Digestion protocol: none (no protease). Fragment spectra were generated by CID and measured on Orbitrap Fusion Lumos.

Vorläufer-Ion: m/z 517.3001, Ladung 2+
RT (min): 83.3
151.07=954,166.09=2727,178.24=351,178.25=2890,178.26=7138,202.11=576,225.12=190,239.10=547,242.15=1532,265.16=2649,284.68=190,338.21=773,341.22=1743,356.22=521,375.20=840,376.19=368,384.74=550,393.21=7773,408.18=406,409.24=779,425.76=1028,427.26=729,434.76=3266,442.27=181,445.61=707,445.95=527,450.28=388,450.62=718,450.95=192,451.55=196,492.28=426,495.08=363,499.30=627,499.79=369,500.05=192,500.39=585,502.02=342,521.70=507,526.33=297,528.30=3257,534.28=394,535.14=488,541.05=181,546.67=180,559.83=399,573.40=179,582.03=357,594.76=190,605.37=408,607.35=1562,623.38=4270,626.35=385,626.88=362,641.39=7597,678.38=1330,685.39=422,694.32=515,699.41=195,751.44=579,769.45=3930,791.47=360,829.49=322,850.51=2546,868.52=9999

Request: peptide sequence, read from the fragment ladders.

The uncharged mass of the precursor at m/z 517.3001 (2+) is 1032.586 Da.

y series, C-terminal residue first, counted from water plus a proton (19.018):
y1 166.09: +147.07 = F
y2 265.16: +99.07 = V
y3 393.21: +128.05 = Q
y5 607.35: +214.14 = a gap, perhaps L/I + T
y6 678.38: +71.03 = A
y7 791.47: +113.09 = L/I
Remainder from the last y ion to MH+: 242.12 = a gap, perhaps E + L/I, or K + N

The b ions, taken from the N-terminus, build up from a proton (1.007):
b? 356.22: +355.21 = unidentified residues
b? 427.26: +71.04 = A
b? 528.30: +101.04 = T
b? 641.39: +113.09 = L/I
b? 769.45: +128.06 = Q
b? 868.52: +99.07 = V
What remains between the final b ion and the whole peptide (MH+, less water)? 147.06 = F

These singly charged ions give only part of the sequence: {242.12}LATLQVF. I and L are not distinguished.

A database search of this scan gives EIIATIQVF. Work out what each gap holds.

EI weighs 242.127, for the gap of 242.12.
Its calculated mass is 1032.586 Da, and the precursor gives 1032.586.

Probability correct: 99%
Peak annotations:
- 166.09: y1
- 265.16: y2
- 393.21: y3
- 607.35: y5
- 678.38: y6
- 791.47: y7
- 356.22: b3
- 427.26: b4
- 528.30: b5
- 641.39: b6
- 769.45: b7
- 868.52: b8
- 375.20: y3-H2O
- 376.19: y3-NH3
- 225.12: b2-H2O
- 338.21: b3-H2O
- 409.24: b4-H2O
- 623.38: b6-H2O
- 751.44: b7-H2O
- 850.51: b8-H2O
- 242.15: int IQ
- 341.22: int IQV
- 442.27: int TIQV